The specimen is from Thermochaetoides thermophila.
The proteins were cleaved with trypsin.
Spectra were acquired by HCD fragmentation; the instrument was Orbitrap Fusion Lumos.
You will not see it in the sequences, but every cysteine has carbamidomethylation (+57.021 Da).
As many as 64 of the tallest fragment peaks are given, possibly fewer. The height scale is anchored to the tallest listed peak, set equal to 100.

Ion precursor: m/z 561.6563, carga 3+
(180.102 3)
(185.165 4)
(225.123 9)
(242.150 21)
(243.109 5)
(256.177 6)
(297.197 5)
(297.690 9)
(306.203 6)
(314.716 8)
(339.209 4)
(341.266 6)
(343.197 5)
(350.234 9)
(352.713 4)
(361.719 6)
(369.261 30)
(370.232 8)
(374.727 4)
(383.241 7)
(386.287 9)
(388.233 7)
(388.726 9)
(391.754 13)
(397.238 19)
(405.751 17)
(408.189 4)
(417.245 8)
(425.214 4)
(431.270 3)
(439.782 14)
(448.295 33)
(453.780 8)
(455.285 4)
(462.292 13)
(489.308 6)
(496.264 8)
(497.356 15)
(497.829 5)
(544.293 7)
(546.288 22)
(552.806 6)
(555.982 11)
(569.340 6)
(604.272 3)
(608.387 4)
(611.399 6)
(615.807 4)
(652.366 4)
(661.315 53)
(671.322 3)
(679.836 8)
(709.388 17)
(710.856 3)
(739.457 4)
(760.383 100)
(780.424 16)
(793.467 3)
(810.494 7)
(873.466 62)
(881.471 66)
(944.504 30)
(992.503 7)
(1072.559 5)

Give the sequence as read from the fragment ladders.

The precursor appears at m/z 561.6563 with charge 3+; its neutral mass is 1681.947 Da.

The y ladder begins at 19.018 (water plus a proton) and is read from the C-terminus:
y? 417.245: +398.227 = a gap, left open
y? 546.288: +129.043 = E
y? 661.315: +115.027 = D
y? 760.383: +99.068 = V
y? 873.466: +113.083 = L/I
y? 944.504: +71.038 = A
y? 1072.559: +128.055 = Q
Last y -> MH+ (whole peptide): 610.40 = a gap, left open

b ions read from the N-terminal end; the starting point is a proton (1.007):
b2 256.177: +255.170 = a gap, perhaps R + V
b3 369.261: +113.084 = L/I
b4 497.356: +128.095 = K
b5 611.399: +114.043 = N
b6 739.457: +128.058 = Q
b7 810.494: +71.037 = A

What the steps support is [gap 255.170]LKNQALVDE[gap 398.227]; they leave the rest open. Mass does not tell L from I, so L stands for either.

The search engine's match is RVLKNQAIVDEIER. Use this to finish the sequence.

Gap 255.170 -> RV (255.170)
Gap 398.227 -> IER (398.228)
Whole peptide: calculated 1681.948 Da, measured 1681.947.

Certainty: 0.99
Matched peaks:
- y3, 417.245
- y4, 546.288
- y5, 661.315
- y6, 760.383
- y7, 873.466
- y8, 944.504
- y9, 1072.559
- b2, 256.177
- b3, 369.261
- b4, 497.356
- b5, 611.399
- b5²⁺, 306.203
- b6, 739.457
- b6²⁺, 370.232
- b7, 810.494
- b7²⁺, 405.751
- b8²⁺, 462.292
- b10²⁺, 569.340
- b5-H2O²⁺, 297.197
- b5-NH3²⁺, 297.690
- b6-NH3²⁺, 361.719
- b7-NH3, 793.467
- b7-NH3²⁺, 397.238
- b8-NH3²⁺, 453.780
- a3, 341.266
- precursor-NH3³⁺, 555.982
- int(NQ), 243.109